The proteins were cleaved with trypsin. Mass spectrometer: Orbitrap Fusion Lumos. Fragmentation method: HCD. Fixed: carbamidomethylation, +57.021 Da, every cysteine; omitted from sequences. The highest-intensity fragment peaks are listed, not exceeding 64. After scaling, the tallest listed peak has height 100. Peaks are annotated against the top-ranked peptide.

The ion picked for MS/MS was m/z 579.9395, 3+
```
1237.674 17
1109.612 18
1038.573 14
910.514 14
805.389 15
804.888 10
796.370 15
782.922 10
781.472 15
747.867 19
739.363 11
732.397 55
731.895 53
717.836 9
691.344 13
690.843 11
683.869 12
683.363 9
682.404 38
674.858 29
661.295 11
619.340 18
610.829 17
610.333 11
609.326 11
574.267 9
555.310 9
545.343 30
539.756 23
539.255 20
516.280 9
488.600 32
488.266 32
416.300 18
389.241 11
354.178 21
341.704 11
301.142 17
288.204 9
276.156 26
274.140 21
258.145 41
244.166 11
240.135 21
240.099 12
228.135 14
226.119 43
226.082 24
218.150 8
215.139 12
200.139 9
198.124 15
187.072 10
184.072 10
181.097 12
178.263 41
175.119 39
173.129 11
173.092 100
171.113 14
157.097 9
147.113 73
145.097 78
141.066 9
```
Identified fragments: y1 (147.11); b2-18 (226.08); y2-18 (258.15); y2 (276.16); y3 (389.24); precursor-17(3+) (574.27); y5 (609.33); y11(2+) (690.84); y11(2+) 13C (691.34); y12(2+) (747.87); y13-17(2+) (796.37); y13(2+) (804.89); y13(2+) 13C (805.39)
Likeliest peptide: [Acetyl]-SNNDQKRDEGYIEK (99%)
Modifications: acetylation on the N-terminus; Theoretical neutral mass: 1736.7966 Da; Cleavages seen: 7 of 13; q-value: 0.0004; Observed mass: 1736.797 Da; Order not shown by the fragments: D4-E9, G10-Y11